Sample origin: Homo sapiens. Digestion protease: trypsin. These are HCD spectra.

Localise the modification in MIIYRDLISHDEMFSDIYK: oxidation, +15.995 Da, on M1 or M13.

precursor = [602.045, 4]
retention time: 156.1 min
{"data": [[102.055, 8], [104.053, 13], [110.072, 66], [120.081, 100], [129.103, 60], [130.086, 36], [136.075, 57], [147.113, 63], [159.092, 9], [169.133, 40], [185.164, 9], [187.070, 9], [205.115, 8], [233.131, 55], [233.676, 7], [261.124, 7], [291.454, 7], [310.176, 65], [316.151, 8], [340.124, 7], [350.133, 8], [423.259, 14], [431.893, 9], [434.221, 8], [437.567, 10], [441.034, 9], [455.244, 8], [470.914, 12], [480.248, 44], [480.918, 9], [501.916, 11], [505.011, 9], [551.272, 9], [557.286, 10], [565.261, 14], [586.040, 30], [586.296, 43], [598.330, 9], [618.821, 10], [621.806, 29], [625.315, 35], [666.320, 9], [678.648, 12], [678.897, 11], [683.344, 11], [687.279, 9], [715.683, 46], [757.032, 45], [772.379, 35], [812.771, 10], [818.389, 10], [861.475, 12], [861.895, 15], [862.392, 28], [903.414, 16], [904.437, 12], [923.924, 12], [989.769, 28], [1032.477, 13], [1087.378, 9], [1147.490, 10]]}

Looking at y17^3 at 715.683, y7 at 903.414 and y8 at 1032.477, the match is with M1, not with M13. Position of the modification: M1. Written out: M(ox)IIYRDLISHDEMFSDIYK.

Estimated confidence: 99%
Peak labels:
147.11,y1
310.18,y2
423.26,y3
625.32,y5
772.38,y6
903.41,y7
1032.48,y8
1147.49,y9
715.68,y17^3
261.12,b2
129.10,y1-H2O
130.09,y1-NH3
233.13,a2
586.04,parent-CH4SO^4
316.15,int SDI
340.12,int SHD
350.13,int FSD
102.06,imm. E
104.05,imm. M
110.07,imm. H
120.08,imm. F
136.08,imm. Y